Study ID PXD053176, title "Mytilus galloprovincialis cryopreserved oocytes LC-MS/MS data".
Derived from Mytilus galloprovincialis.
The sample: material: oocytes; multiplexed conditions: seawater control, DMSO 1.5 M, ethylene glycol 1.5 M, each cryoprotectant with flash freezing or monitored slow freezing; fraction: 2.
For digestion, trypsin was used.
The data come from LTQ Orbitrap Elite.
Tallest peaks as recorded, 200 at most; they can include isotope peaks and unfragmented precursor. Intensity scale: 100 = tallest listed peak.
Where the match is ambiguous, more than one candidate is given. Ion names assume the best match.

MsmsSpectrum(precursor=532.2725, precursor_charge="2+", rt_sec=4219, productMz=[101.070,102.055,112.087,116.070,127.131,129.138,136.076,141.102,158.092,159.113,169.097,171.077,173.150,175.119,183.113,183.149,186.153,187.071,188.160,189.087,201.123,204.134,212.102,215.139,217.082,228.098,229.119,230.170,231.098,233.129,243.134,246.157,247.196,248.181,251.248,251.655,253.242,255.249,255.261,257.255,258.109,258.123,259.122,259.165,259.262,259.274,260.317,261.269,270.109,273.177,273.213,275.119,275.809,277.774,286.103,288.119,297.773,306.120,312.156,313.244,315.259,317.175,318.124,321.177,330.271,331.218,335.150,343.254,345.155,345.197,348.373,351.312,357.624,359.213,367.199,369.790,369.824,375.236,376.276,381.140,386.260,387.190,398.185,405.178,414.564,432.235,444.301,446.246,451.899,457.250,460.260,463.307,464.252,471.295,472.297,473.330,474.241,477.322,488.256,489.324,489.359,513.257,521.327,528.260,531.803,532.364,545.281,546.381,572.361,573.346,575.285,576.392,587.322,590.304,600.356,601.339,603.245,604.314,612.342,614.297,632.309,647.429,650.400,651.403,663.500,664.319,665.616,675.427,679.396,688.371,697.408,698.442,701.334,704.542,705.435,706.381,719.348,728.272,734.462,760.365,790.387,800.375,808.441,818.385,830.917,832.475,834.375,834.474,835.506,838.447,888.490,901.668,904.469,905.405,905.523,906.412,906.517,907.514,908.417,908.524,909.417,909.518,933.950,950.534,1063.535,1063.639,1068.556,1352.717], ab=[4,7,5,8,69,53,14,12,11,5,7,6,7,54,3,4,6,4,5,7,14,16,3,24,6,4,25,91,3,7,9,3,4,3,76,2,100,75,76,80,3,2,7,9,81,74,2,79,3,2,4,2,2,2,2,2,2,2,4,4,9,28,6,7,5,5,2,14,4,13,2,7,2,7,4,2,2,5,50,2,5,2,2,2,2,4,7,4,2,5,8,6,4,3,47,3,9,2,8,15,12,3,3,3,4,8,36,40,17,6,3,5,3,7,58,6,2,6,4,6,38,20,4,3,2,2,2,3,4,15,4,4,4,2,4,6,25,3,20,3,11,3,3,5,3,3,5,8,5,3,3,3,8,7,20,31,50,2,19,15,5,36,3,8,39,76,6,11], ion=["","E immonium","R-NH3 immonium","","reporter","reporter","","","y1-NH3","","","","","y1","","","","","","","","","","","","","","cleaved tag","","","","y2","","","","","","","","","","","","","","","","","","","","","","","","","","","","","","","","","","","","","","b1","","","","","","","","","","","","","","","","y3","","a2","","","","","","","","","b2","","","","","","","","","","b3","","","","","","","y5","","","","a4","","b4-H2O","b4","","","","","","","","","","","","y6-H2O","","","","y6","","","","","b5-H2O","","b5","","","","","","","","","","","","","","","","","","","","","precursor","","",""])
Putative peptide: [TMT6plex]-DEASWAR
Confidence in the match: 90%
Not ruled out: nothing close
Modifications: a TMT 6/10/11-plex tag on the N-terminus
Chemical formula: C43[13C]4H71N12[15N]O15
Monoisotopic mass: 1062.5297 Da
Precursor error: +0.7 ppm
Backbone bonds with an ion: 6 of 6